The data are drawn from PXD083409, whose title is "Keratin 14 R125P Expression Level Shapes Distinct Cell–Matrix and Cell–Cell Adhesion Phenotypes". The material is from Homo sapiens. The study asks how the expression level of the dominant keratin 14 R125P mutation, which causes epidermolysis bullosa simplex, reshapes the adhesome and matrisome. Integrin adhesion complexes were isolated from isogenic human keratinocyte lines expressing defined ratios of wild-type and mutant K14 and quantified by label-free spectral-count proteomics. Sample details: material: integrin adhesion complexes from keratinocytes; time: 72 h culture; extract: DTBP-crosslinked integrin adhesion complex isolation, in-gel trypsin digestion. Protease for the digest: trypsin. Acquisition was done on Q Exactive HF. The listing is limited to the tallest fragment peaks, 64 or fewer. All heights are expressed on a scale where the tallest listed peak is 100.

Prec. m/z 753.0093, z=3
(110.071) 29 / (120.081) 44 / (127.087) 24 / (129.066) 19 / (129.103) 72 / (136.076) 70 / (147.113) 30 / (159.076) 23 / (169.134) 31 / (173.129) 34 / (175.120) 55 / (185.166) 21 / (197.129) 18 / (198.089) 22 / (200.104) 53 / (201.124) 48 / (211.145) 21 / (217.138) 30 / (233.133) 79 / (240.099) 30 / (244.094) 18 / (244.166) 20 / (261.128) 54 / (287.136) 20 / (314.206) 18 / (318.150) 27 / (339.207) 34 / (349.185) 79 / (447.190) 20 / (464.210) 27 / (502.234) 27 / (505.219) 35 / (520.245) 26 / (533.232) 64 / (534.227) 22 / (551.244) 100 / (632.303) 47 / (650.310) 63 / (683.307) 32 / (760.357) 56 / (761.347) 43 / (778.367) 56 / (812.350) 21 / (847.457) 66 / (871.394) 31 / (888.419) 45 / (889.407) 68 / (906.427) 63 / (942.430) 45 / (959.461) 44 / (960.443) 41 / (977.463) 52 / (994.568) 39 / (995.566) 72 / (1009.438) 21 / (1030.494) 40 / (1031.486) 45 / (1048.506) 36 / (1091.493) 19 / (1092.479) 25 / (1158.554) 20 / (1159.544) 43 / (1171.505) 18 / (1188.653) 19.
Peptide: no confident match
Neutral mass: 2256.006 Da